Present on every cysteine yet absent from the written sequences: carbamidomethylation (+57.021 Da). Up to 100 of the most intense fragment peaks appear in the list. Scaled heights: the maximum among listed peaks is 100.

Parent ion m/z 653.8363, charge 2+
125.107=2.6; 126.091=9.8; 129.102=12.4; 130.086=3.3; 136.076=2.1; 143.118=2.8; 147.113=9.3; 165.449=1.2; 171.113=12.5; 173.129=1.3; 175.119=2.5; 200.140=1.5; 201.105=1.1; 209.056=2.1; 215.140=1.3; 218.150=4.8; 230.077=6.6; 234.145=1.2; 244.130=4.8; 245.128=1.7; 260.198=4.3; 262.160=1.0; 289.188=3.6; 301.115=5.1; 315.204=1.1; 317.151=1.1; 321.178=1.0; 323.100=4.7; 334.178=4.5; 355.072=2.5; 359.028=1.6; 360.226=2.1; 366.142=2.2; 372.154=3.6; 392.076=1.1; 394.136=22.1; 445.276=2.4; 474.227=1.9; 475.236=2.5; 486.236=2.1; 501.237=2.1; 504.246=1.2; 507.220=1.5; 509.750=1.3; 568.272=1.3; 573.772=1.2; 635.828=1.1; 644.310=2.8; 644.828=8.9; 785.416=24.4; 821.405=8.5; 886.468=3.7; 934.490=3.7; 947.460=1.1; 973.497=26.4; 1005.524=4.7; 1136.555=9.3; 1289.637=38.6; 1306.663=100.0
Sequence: [Acetyl]-KYSTPEQAAAAK (fairly high)
Elemental formula: C57H91N15O20
Calculated monoisotopic mass: 1305.6565 Da
Precursor mass error: +1.2 ppm
Bonds covered: 8 of 11
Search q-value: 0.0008
Observed mass: 1305.658 Da
Order not fixed by the main ion series: P5-A8
Identified fragments: 147.113 is y1 | 218.150 is y2 | 289.188 is y3 | 360.226 is y4 | 785.416 is y8 | 886.468 is y9 | 973.497 is y10 | 1136.555 is y11 | 171.113 is b1 | 334.178 is b2 | 947.460 is b8 | 474.227 is b8++ | 509.750 is b9++ | 129.102 is y1-H2O | 130.086 is y1-NH3 | 200.140 is y2-H2O | 317.151 is b2-NH3 | 504.246 is b4-H2O | 501.237 is b9-NH3++ | 143.118 is a1 | 644.828 is prec-H2O++ | 1306.663 is prec | 568.272 is internal PEQAAA | 136.076 is Imm-Y

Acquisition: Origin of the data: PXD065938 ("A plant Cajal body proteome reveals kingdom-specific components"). Organism(s): Nicotiana benthamiana. Sample details: material: leaf nuclear fractions and isolated Cajal bodies; extract: fluorescence-activated sorted nuclei and particles, crosslink reversed; method: label-free, Orbitrap Exploris 480, top20 HCD; pooled peak list. Peptides were produced with trypsin as the protease. Fragment m/z values are singly charged equivalents where a charge could be assigned, and as recorded otherwise.